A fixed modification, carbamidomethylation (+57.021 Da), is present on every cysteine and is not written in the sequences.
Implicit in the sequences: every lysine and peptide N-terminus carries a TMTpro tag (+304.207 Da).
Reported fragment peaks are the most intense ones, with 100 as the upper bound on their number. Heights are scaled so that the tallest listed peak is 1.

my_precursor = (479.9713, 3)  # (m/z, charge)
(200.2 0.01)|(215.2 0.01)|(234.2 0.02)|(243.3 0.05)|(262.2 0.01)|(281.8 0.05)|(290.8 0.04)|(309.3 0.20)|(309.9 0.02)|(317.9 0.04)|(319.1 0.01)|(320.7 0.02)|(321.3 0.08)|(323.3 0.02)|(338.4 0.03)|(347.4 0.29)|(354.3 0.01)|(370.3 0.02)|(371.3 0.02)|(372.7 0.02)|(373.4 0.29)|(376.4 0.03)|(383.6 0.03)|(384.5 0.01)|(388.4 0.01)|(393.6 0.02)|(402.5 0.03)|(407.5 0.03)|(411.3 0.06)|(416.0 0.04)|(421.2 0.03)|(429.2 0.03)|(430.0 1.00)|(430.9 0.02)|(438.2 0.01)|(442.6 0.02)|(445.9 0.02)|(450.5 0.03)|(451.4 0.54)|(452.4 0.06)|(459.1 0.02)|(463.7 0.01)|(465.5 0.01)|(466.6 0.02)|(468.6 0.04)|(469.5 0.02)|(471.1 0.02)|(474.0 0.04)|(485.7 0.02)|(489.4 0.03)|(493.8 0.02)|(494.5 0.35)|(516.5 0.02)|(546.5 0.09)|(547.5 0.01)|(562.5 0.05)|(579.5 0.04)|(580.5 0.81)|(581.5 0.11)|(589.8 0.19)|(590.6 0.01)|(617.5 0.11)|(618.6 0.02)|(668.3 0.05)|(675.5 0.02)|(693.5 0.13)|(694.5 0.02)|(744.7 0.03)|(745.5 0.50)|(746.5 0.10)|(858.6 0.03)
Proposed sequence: ALGAQIEK
Confidence in the match: medium
Alternatives: ALQQLEK - very low
Measured neutral mass: 1436.892 Da
Annotated peaks (first sequence): 451.4 (y1), 580.5 (y2), 290.8 (y2^2), 693.5 (y3), 347.4 (y3^2), 411.3 (y4^2), 376.4 (b1), 489.4 (b2), 546.5 (b3), 617.5 (b4), 309.3 (b4^2), 745.5 (b5), 373.4 (b5^2), 858.6 (b6), 430.0 (b6^2), 494.5 (b7^2), 562.5 (y2-18), 452.4 (y1 iso1), 547.5 (b3 iso1), 581.5 (y2 iso1), 618.6 (b4 iso1), 694.5 (y3 iso1), 746.5 (b5 iso1)

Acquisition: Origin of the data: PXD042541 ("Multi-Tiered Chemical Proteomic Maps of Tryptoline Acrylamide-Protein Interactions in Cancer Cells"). Organism(s): Homo sapiens. The study maps protein targets of stereochemically defined, alkyne-tagged tryptoline acrylamide electrophiles (stereoprobes) in human cancer cells. It combines protein-directed and cysteine-directed activity-based protein profiling of compound-treated cells. Each run appears to combine several compound treatments in one multiplexed sample. Sample conditions: strain: Ramos; material: cells. Protease used: trypsin. Ions fragmented via CID. Fragment m/z values are accurate only to about 0.5.